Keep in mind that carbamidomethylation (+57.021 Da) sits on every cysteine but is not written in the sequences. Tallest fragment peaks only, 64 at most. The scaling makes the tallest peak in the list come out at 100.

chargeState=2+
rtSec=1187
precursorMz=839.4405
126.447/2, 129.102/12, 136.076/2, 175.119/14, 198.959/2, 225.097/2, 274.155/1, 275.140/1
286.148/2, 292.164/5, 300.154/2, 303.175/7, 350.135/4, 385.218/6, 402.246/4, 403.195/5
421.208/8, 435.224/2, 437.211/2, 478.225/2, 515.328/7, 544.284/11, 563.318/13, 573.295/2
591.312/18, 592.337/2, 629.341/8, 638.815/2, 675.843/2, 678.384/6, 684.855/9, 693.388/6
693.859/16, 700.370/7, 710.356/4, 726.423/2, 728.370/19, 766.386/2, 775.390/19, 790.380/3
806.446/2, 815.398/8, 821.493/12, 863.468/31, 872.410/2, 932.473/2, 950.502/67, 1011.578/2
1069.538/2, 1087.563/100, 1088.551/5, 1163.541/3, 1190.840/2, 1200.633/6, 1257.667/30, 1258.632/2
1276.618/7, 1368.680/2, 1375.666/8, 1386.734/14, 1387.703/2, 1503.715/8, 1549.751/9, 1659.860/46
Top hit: KYEGIHSGQYLVQR
Probability correct: 0.99
PTMs: none
Monoisotopic mass: 1676.8635 Da
Error: +1.8 ppm
Bonds covered: 13 of 13
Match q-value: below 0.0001
Taxon: Sordaria macrospora
Residues the ladder does not order: none
Assigned peaks: 175.119 -> y1, 303.175 -> y2, 402.246 -> y3, 515.328 -> y4, 678.384 -> y5, 806.446 -> y6, 863.468 -> y7, 950.502 -> y8, 1087.563 -> y9, 544.284 -> y9^2, 1200.633 -> y10, 1257.667 -> y11, 629.341 -> y11^2, 1386.734 -> y12, 693.859 -> y12^2, 1549.751 -> y13, 775.390 -> y13^2, 292.164 -> b2, 421.208 -> b3, 478.225 -> b4, 591.312 -> b5, 728.370 -> b6, 815.398 -> b7, 872.410 -> b8, 1163.541 -> b10, 1276.618 -> b11, 638.815 -> b11^2, 286.148 -> y2-17, 385.218 -> y3-17, 1069.538 -> y9-18, 1368.680 -> y12-18, 684.855 -> y12-18^2, 766.386 -> y13-18^2, 274.155 -> b2-18, 275.140 -> b2-17, 403.195 -> b3-18, 573.295 -> b5-18, 710.356 -> b6-18, 1258.632 -> b11-18, 563.318 -> a5, 700.370 -> a6, 225.097 -> internal HS, 300.154 -> internal EGI, 350.135 -> internal YEG, 437.211 -> internal EGIH, 136.076 -> immonium Y

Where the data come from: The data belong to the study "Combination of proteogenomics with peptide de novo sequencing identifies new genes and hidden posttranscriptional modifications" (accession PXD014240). The sample is from Sordaria macrospora. Recorded for this sample: strain: R19027 (wild type); genotype: wild type; genome: PRJNA391581; material: mycelium; time: 7 days; medium: BMM liquid medium; method: trypsin digestion, pH 8. Enzymatic digestion was performed using trypsin.